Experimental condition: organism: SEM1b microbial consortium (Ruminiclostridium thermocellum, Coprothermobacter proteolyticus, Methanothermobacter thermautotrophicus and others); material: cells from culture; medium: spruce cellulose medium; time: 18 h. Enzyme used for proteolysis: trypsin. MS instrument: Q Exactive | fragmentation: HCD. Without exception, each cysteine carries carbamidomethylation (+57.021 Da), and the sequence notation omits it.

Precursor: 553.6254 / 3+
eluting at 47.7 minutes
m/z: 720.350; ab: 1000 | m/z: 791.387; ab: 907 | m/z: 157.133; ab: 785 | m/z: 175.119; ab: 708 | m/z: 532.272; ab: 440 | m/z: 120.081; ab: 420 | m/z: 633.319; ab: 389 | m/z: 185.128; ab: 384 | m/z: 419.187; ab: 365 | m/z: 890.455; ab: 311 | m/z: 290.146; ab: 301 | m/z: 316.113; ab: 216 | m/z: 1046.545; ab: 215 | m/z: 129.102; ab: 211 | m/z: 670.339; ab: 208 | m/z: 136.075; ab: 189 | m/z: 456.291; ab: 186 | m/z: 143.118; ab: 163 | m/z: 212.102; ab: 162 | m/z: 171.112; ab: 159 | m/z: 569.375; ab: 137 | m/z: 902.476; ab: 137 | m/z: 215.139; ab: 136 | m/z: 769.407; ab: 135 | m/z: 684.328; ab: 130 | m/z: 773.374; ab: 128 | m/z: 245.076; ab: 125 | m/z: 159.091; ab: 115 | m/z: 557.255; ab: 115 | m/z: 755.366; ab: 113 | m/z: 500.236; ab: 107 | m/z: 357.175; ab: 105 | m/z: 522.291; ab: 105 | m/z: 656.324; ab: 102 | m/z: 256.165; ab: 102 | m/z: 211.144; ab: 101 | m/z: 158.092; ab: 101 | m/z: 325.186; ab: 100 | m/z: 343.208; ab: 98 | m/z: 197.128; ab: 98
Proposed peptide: ALEDAIGVVASTLEDR
ID confidence: possible, 50%
Other contenders: ALEDAIGVVASTIEDR (possible, 50%)
Precursor neutral mass: 1657.854 Da
Interpreted peaks (best match):
143.118 → int(IG-CO)
157.133 → a2+
158.092 → y1-NH3+
171.112 → int(IG)
175.119 → y1+
185.128 → b2+
197.128 → int(TL-H2O)
215.139 → int(TL)
245.076 → int(ED)
256.165 → int(GVV)
290.146 → y2+
316.113 → int(EDA)
357.175 → int(DAIG)
419.187 → y3+
500.236 → b5+
532.272 → y4+
633.319 → y5+
670.339 → b7+
720.350 → y6+
769.407 → b8+
773.374 → y7-H2O+
791.387 → y7+
890.455 → y8+
1046.545 → y10+